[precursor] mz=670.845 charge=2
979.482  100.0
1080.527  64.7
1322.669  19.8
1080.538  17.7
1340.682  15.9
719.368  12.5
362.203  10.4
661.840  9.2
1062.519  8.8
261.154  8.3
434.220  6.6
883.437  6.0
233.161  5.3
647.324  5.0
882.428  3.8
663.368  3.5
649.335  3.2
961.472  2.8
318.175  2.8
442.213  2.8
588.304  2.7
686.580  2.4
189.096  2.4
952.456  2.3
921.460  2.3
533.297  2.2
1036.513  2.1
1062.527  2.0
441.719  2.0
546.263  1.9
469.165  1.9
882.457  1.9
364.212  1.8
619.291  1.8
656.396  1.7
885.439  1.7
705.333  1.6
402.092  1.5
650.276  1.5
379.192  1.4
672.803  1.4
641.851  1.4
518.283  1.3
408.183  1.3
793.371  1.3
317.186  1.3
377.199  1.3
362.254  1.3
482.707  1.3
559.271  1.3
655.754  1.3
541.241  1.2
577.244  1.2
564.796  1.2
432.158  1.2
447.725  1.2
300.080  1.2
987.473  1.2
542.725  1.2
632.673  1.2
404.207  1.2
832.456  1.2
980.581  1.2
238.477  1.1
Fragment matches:
| m/z | ion |
|---|---|
| 377.199 | y3 +TEK |
| 434.220 | y4 +G |
| 533.297 | y5 +V |
| 719.368 | y6 +W |
| 882.428 | y7 +Y |
| 441.719 | y7++ |
| 979.482 | y8 +P |
| 1080.538 | y9 +T |
| 261.154 | b2 +FI |
| 362.203 | b3 +T |
| 961.472 | y8-H2O |
| 1062.527 | y9-H2O |
| 588.304 | y10-H2O++ |
| 233.161 | a2 |
| 661.840 | p-H2O++ |
| 1340.682 | p |
Match: FITPYWVGTEK
Est. probability: 99%
Modified residues: none; Formula: C66H93N13O17; Calculated mass: 1339.6812 Da; Share of listed intensity explained: 54%; Bond coverage: 7 of 10; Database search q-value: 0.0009; Precursor neutral mass: 1339.675 Da

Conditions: Digestion protease: trypsin. Spectra from timsTOF Pro, fragmentation method CID.